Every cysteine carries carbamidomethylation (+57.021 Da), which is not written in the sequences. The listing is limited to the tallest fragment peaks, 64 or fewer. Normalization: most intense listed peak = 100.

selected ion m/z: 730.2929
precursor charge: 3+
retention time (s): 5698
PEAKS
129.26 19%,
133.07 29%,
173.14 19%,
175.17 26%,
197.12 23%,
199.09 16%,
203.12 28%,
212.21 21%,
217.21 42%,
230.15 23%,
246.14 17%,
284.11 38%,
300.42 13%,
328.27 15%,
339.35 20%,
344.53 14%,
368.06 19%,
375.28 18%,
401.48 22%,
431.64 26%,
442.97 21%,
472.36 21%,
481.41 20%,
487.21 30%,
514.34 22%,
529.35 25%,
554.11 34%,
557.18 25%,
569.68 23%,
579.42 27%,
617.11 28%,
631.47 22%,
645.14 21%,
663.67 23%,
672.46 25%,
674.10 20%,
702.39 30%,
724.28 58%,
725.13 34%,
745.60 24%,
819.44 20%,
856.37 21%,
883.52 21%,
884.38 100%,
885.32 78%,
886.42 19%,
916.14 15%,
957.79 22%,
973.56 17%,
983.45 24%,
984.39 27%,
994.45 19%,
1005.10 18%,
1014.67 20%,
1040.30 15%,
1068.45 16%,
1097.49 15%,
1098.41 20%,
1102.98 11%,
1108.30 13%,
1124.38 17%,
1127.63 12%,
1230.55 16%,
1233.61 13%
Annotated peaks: y1 +R = 175.17, y6 = 724.28, y7 +C = 884.38, y8 +V = 983.45, y9 +N = 1097.49, b4 = 487.21, b6 +NA = 672.46, b14++ = 856.37, a2 = 217.21, y6 13C = 725.13
Matches:
  MIEINAECMNVCDMGMDR 90%
Mods: only the fixed ones
Molecular formula: C84H141N25O31S6
Monoisotopic mass: 2187.8550 Da
Mass error: +0.9 ppm
Backbone bonds with an ion: 8 of 17
Order taken from the database: M1-I4, N5-A6, E7-M9, D13-M14, G15-D17

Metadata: Source species: Danio rerio. Sample details: material: extracellular vesicles. The proteins were cleaved with trypsin. Spectra were acquired by HCD fragmentation; the instrument was LTQ Orbitrap. Low-resolution MS/MS; allow 0.5 m/z on fragment masses.